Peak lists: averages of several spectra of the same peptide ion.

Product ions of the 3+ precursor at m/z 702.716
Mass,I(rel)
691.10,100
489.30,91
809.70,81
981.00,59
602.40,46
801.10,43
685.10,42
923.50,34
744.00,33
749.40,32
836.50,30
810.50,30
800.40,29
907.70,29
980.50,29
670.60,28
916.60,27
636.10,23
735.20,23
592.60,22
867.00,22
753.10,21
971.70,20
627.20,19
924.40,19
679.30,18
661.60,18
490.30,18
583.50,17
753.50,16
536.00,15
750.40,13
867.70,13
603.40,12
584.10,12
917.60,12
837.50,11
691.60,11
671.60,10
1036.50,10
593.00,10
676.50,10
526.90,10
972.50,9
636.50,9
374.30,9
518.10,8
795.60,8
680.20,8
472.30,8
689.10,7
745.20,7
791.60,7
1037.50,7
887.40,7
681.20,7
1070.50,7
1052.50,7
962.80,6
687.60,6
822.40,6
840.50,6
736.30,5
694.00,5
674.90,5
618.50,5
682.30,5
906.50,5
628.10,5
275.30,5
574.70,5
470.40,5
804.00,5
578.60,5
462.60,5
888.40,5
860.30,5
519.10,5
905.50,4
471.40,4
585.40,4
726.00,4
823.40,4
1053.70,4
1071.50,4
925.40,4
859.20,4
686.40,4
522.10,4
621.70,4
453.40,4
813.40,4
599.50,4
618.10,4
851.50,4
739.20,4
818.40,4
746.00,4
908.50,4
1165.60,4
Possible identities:
1. ELKDLLQTELSSFLDVQK [0.99]
Modified residues: none; Elemental formula: C94H156N22O32; Theoretical neutral mass: 2105.1256 Da; Share of listed intensity explained: 54%; Bonds covered: 12 of 17; Order not fixed by the main ion series: E1-L5, L6-Q7
Explained peaks: 275.30 -> y2, 374.30 -> y3, 489.30 -> y4, 602.40 -> y5, 749.40 -> y6, 836.50 -> y7, 923.50 -> y8, 1036.50 -> y9, 1165.60 -> y10, 599.50 -> b5, 840.50 -> b7, 536.00 -> b9++, 592.60 -> b10++, 636.10 -> b11++, 679.30 -> b12++, 753.10 -> b13++, 809.70 -> b14++, 867.00 -> b15++, 916.60 -> b16++, 981.00 -> b17++, 472.30 -> y4-NH3, 585.40 -> y5-NH3, 905.50 -> y8-H2O, 906.50 -> y8-NH3, 526.90 -> b9-H2O++, 670.60 -> b12-H2O++, 744.00 -> b13-H2O++, 907.70 -> b16-H2O++, 971.70 -> b17-H2O++, 583.50 -> y10++ or b10-H2O++, 490.30 -> y4 isotope, 603.40 -> y5 isotope, 750.40 -> y6 isotope, 837.50 -> y7 isotope, 924.40 -> y8 isotope, 1037.50 -> y9 isotope

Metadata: Organism(s): Rattus norvegicus. Fragmented using CID. Fragment tolerance: 0.5 m/z.